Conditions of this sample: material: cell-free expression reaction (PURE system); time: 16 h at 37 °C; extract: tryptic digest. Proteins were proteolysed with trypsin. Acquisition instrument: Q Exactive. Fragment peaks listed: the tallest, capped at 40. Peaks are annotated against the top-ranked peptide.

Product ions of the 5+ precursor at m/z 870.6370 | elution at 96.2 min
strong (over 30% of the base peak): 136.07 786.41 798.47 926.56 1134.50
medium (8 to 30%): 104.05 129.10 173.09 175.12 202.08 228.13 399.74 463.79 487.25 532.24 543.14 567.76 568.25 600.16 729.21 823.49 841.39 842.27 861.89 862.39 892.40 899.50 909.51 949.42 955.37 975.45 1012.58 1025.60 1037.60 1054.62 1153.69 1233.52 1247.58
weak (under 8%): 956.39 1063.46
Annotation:
  104.05 immonium M
  129.10 y1-18
  136.07 immonium Y
  173.09 internal TA
  202.08 internal SN
  228.13 internal NI
  463.79 y9^2+
  532.24 b10^2+
  567.76 b11^2+
  892.40 b8
  926.56 y9
  949.42 b9
  1037.60 y10-17
  1054.62 y10
  1063.46 b10
  1134.50 b11
  1153.69 y11
  1247.58 b12
Possible peptides:
1. KPTDAESYGNAIYIANHQNNYDMVTASNIVQPPTVTVGKK (confidence 60%)
2. none of these (confidence 40%)